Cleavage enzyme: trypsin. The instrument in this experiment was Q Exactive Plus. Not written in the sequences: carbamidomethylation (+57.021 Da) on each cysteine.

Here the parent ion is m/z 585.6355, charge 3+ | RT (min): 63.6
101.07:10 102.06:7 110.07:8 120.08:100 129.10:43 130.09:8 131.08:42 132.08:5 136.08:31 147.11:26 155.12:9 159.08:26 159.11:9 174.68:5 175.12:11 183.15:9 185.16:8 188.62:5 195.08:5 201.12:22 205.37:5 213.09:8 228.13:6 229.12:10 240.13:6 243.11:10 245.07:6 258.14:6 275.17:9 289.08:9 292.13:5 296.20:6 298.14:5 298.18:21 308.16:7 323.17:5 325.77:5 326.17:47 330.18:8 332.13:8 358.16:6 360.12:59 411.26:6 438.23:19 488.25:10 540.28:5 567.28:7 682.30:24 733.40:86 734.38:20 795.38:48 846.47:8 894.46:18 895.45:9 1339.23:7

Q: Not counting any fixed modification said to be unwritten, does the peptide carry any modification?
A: No, none.

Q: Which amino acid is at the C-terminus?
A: K = lysine.

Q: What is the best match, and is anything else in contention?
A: SAFSLLNQVLDEYQK
Chance of being right: 99%
Competing matches: n/a

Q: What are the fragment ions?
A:
101.07,imm(Q)
102.06,imm(E)
120.08,imm(F)
129.10,y1-H2O
130.09,y1-NH3
131.08,a2
136.08,imm(Y)
147.11,y1
159.08,b2
201.12,int(SL)
228.13,int(LN)
229.12,int(LD)
243.11,int(NQ)
245.07,int(DE)
258.14,y2-NH3
275.17,y2
292.13,int(YQ)
358.16,int(LDE)
438.23,y3
488.25,b5-H2O
567.28,y4
682.30,y5
795.38,y6
894.46,y7